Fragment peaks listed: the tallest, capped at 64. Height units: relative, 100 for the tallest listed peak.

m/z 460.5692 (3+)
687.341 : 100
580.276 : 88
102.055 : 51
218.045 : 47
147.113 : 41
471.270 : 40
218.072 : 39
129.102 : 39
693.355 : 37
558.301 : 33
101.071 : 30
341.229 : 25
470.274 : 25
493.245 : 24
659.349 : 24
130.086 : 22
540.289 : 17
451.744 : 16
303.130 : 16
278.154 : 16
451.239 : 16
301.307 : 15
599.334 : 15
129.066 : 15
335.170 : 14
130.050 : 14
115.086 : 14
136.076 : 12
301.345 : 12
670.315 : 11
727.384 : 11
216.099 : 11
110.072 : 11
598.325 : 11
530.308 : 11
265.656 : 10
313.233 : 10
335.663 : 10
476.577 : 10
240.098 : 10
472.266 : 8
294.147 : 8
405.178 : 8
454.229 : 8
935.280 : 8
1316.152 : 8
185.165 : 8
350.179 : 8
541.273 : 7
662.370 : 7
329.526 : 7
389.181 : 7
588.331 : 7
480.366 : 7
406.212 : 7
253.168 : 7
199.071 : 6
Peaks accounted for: y1 +K at 147.113, y2 +M at 278.154, y3 +Q at 406.212, y4 +S at 493.245, y5 +S at 580.276, y6 +I at 693.355, b4 at 471.270, b5 +S at 558.301, b6 +E at 687.341, y1-H2O at 129.102, y1-NH3 at 130.086, y3-NH3 at 389.181, b2-NH3 at 253.168, b5-H2O at 540.289, b5-NH3 at 541.273, b6-NH3 at 670.315, b6-H2O++ at 335.170, b6-NH3++ at 335.663, a5 at 530.308, a6 at 659.349, internal SQ at 216.099, internal SSQ at 303.130, imm(Q) at 101.071, imm(E) at 102.055
Possible identities:
1. IRSNSEISSQMK (secure)
Modified residues: none | Monoisotopic mass: 1378.6875 Da | Mass error: -1.2 ppm | Bonds covered: 8 of 11 | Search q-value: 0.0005 | Taxon: Mus musculus | Measured neutral mass: 1378.686 Da

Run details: In terms of species, the sample is from Mus musculus. Conditions of this sample: strain: C57BL/10J; extract: SDS lysate, MED FASP LysC and trypsin digest. Digest: trypsin. Instrument: Q Exactive HF; fragmentation: HCD.